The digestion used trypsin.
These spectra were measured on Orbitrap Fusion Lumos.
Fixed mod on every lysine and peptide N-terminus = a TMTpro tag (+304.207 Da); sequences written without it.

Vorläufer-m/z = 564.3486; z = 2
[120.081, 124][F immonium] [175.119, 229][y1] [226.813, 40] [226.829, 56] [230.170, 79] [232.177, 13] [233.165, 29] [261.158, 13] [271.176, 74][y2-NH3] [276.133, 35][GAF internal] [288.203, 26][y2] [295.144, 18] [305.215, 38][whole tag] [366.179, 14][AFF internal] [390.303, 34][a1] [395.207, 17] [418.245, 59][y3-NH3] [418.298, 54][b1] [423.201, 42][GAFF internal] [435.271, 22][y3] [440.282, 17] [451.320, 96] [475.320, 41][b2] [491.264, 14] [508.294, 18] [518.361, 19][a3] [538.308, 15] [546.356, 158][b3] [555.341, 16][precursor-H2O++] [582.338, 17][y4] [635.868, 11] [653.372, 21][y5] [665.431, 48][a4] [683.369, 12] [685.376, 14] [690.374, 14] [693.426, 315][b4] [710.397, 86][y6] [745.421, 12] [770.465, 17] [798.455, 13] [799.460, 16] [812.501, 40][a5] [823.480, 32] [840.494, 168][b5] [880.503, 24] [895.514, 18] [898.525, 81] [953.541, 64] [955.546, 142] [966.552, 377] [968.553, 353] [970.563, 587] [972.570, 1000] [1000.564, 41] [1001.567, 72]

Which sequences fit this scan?
LGAFFIR
Certainty: secure, 99%
Alternative assignments: -

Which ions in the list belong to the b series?
b1, b2, b3, b4 and b5.